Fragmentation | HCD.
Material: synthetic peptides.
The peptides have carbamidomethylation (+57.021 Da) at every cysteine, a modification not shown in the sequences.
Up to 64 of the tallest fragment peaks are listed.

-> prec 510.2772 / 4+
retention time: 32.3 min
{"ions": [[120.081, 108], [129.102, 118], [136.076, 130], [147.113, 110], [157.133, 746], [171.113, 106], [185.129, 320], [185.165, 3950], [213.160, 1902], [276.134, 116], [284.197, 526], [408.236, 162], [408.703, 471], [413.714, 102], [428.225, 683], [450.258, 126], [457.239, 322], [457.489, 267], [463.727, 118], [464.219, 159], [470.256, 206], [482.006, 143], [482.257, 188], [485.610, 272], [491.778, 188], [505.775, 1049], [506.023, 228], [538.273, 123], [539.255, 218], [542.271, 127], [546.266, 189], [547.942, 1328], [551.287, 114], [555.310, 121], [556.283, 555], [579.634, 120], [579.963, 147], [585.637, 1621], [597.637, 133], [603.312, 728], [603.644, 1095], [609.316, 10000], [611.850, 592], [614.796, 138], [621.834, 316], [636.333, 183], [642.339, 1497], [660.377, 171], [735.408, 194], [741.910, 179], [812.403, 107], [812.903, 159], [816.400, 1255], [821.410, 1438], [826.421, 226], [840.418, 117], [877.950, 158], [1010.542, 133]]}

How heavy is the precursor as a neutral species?
2037.080 Da, calculated as (m/z − 1.00728) × 4.

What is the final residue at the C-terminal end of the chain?
Residue: lysine (K).

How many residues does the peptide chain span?
The peptide has 18 residues.

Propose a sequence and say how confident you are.
LVALGDKIHFQPYQSGHK
Reliability: 99%

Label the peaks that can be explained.
y1 147.11, y4 428.23, y5 556.28, y7 816.40, y7^2 408.70, y9^2 546.27, y10^2 614.80, y14^2 821.41, y14^3 547.94, y16^3 609.32, y16^4 457.24, y17^3 642.34, y17^4 482.01, b2 213.16, b3 284.20, b11^2 611.85, b11^3 408.24, b12^2 660.38, b13^2 741.91, y1-H2O 129.10, y5-H2O 538.27, y5-NH3 539.26, y8-H2O^2 463.73, y8-NH3^2 464.22, y14-H2O^2 812.40, y14-NH3^2 812.90, a2 185.17, p-H2O^4 505.78, p-NH3^4 506.02, internal-AL-CO 157.13, internal-VA 171.11, internal-AL 185.13, internal-FQ 276.13, imm(F) 120.08, imm(Y) 136.08, y16^4 iso1 457.49, y17^4 iso1 482.26